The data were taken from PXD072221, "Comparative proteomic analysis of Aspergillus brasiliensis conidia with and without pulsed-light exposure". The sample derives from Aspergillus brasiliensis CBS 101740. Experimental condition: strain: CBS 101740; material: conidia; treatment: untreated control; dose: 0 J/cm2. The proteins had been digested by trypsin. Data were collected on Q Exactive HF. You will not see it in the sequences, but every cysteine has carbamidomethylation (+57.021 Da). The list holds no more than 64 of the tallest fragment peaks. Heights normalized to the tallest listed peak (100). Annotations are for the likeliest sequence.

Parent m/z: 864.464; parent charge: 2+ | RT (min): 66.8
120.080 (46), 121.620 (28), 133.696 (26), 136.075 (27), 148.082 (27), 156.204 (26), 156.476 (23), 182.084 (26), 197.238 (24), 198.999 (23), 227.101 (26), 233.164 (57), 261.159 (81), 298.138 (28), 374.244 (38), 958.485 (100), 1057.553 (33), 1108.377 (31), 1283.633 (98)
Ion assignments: y9 at 958.485; y10 at 1057.553; b2 at 261.159; b3 at 374.244; a2 at 233.164; internal-PE at 227.101; internal-APE at 298.138; imm. F at 120.080
Interpretation: FLLAPEVPAEVQESAK (prob. 90%)
Mods: none; Calculated monoisotopic mass: 1726.9142 Da; Intensity explained: 53%; Cleavages seen: 4 of 15; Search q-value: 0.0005; Source protein: valine--tRNA ligase (ASPBRDRAFT_65403, A0A1L9UJ30); Protein positions: 819-834; Species: Aspergillus brasiliensis; Stretches of unproven order: F1-L2, A4-E6, P8-K16